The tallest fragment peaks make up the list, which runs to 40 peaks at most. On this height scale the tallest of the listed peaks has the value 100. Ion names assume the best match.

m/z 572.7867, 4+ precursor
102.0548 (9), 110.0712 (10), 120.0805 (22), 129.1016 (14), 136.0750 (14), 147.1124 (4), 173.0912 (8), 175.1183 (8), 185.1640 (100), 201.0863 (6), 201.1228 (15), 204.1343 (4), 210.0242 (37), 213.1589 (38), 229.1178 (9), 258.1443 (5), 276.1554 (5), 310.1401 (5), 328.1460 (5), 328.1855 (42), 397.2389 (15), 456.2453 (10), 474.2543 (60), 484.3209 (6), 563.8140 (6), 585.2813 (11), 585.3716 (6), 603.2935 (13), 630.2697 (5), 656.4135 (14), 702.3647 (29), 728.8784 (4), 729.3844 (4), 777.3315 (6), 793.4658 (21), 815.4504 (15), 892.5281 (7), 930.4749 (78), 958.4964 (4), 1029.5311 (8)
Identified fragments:
* 175.1183 = y1
* 484.3209 = y4
* 585.3716 = y5
* 656.4135 = y6
* 793.4658 = y7
* 397.2389 = y7(2+)
* 892.5281 = y8
* 563.8140 = y10(2+)
* 201.0863 = b2
* 630.2697 = b6
* 777.3315 = b7
* 173.0912 = a2
* 102.0548 = imm E
* 110.0712 = imm H
* 120.0805 = imm F
* 136.0750 = imm Y
Suggested sequence: AEDKGEFAENAAYVHATPVIR 99%
Share of listed intensity explained: 24%
Stretches of unproven order: A1-E2, D3-E6, A8-A11, A12-Y13, P18-I20
Likely co-fragmented peptide: LVDIVEPTEK [z=2] - y1 147.1124, b2 213.1589, y2 276.1554, b3 328.1855, y4 474.2543, y5 603.2935, y6 702.3647, y7 815.4504, y8 930.4749

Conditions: Protease for the digest: trypsin. Instrument for these spectra: Q Exactive HF.